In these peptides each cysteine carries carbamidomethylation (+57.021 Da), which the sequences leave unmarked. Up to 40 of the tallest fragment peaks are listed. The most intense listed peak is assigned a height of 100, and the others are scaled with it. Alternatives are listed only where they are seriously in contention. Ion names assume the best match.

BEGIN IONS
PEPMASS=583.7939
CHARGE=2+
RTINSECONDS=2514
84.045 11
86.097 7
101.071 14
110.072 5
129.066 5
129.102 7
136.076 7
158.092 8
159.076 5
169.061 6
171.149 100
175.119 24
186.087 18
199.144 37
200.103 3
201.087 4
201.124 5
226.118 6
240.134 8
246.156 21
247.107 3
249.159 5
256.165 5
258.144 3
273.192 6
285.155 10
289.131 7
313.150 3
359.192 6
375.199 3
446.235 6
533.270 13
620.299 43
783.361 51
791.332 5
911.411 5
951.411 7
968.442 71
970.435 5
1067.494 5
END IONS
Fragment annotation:
y(1) 175.119
y(2) 246.156
y(3) 375.199
y(4) 446.235
y(5) 533.270
y(6) 620.299
y(7) 783.361
y(9) 968.442
b(2) 199.144
b(3) 256.165
y(1)-NH3 158.092
y(9)-NH3 951.411
a(2) 171.149
SA internal 159.076
GQ internal 186.087
AE internal 201.087
VGQ internal 285.155
immonium E-H2O 84.045
immonium Q 101.071
immonium Y 136.076
Candidate: VVGQYSSAEAR
Est. probability: 99%
Could also be: nothing close
Chemical formula: C49H79N15O18 | Intensity explained: 82% | Cleavages seen: 9 of 10 | Protein: Thioredoxin-like protein HCF164, chloroplastic (LOC100779657, I1J932) | Location: 230-240 | Measured neutral mass: 1165.573 Da | Residues whose order the peaks leave open: none

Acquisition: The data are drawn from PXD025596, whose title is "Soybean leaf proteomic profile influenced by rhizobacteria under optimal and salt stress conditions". The biological material was derived from Glycine max. Conditions of this sample: material: leaf; setting: growth chamber, vermiculite; time: 28 days after planting. The proteins underwent trypsin digestion. The data come from Q Exactive HF.